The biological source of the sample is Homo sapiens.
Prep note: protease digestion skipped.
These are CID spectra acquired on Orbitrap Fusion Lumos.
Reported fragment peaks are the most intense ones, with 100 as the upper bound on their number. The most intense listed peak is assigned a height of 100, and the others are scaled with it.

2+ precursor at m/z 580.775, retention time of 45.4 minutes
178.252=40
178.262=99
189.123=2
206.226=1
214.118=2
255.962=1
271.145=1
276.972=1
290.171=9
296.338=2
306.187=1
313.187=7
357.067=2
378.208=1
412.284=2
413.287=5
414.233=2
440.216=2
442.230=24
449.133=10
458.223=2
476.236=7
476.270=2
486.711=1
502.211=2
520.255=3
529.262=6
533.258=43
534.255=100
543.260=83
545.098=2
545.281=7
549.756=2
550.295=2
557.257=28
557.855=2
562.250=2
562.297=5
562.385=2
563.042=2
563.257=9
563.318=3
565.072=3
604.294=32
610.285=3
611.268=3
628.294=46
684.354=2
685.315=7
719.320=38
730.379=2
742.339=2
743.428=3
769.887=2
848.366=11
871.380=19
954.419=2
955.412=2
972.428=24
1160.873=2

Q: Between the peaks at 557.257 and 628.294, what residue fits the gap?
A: That is a gap of 71.037, so it matches alanine (A) (residue mass 71.037).

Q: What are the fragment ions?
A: 189.12 is y2; 290.17 is y3; 476.24 is y5; 533.26 is y6; 604.29 is y7; 719.32 is y8; 848.37 is y9; 214.12 is b2; 313.19 is b3; 442.23 is b4; 557.26 is b5; 628.29 is b6; 685.32 is b7; 742.34 is b8; 871.38 is b9; 972.43 is b10; 458.22 is y5-H2O; 610.29 is b6-H2O; 611.27 is b6-NH3; 954.42 is b10-H2O; 414.23 is a4; 529.26 is a5

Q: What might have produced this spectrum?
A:
1. VNVEDAGGETLG (prob. 0.99)

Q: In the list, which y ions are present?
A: y2, y3, y5, y6, y7, y8 and y9.

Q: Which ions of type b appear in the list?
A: b2, b3, b4, b5, b6, b7, b8, b9 and b10.

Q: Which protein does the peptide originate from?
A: Hemoglobin subunit gamma-2 (HBG2, P69892), residues 19 to 30; the same sequence is also encoded elsewhere (other genes: 1).